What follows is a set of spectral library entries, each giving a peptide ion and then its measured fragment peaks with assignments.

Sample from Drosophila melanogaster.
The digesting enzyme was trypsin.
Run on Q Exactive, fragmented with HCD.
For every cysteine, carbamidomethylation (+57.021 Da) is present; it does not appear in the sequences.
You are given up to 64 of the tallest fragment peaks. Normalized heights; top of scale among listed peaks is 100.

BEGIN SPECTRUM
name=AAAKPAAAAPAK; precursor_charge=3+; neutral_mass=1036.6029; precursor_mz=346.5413
101.108, 2 immonium K
115.087, 32 a2
129.102, 100 y1-H2O
130.086, 17 y1-NH3
136.075, 3
141.102, 19 int. PA-CO
141.115, 1
143.082, 15 b2
147.113, 30 y1
155.118, 4
158.092, 1
158.105, 3 y3^2
169.097, 26 int. PA
173.128, 3
175.119, 4
183.113, 2
186.124, 2 a3
187.108, 2
200.139, 12 y2-H2O
201.123, 2 y2-NH3
209.129, 3
210.124, 1
214.119, 4 b3
216.134, 1
218.150, 15 y2
222.123, 1
226.155, 2 int. KP
234.145, 3
240.134, 21 int. PAA
254.149, 1
257.161, 1
266.150, 1
283.177, 5
285.156, 2 int. AAAA
297.192, 5 y3-H2O
310.176, 2
311.171, 20 int. PAAA
315.202, 45 y3
323.208, 2
325.187, 2 b4-NH3
337.187, 2
340.234, 2
342.214, 2 b4
348.705, 4 y8^2
351.202, 1
354.214, 7
368.228, 5 y4-H2O
382.208, 12 int. PAAAA
386.239, 11 y4
396.227, 2
408.223, 1
411.271, 2 a5
413.251, 2
422.240, 1 b5-NH3
439.267, 3 b5
457.276, 5 y5
467.264, 1
479.259, 2 int. PAAAAP
510.304, 6 b6
528.315, 7 y6
581.341, 4 b7
599.352, 6 y7
652.382, 2 b8
696.404, 10 y8
END SPECTRUM
Reliability: high, 99%

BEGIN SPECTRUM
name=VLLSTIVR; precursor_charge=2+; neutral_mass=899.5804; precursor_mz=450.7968
110.071, 7
120.081, 20
129.102, 20
136.076, 53
143.071, 11
147.113, 6
158.092, 13 y1-NH3
175.119, 46 y1
185.165, 100 a2
199.179, 6
206.547, 5
207.113, 14
209.139, 6
212.829, 7
213.160, 43 b2
222.053, 6
228.669, 9
240.467, 5
257.160, 18 y2-NH3
266.151, 6
274.188, 9 y2
284.160, 30 int. LST-H2O
302.170, 10 int. LST
303.738, 6
312.498, 6
326.535, 5
341.172, 7
377.196, 7
387.176, 9
387.267, 7 y3
393.222, 9
397.240, 9
488.319, 13 y4
522.270, 6
575.353, 55 y5
669.336, 9
688.436, 81 y6
740.369, 9
801.517, 19 y7
END SPECTRUM
Reliability: high, 99%

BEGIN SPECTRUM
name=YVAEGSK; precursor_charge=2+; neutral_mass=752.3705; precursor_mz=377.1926
101.072, 1
101.108, 1 immonium K
102.055, 2 immonium E
110.072, 2
115.088, 2
116.071, 1
119.049, 6
120.081, 2
129.102, 15 y1-H2O
130.087, 9 y1-NH3
136.076, 100 immonium Y
143.118, 1 int. VA-CO
145.062, 2 int. GS
147.044, 2
147.113, 16 y1
155.082, 1
158.093, 1
171.113, 3 int. VA
173.093, 5 int. AE-CO
175.119, 7
190.122, 2
201.087, 6 int. AE
203.102, 2
203.122, 2
207.114, 1
213.125, 1
216.134, 4 y2-H2O
228.429, 1
234.145, 9 y2
235.144, 25 a2
256.129, 1
258.108, 3 int. AEG
259.140, 1
262.151, 3
263.139, 2 b2
273.156, 2 y3-H2O
291.166, 19 y3
327.129, 1
333.092, 1
360.230, 10
402.198, 5 y4-H2O
412.222, 1
420.210, 5 y4
430.192, 1
473.233, 1 y5-H2O
491.246, 15 y5
590.320, 4 y6
END SPECTRUM
Reliability: high, 99%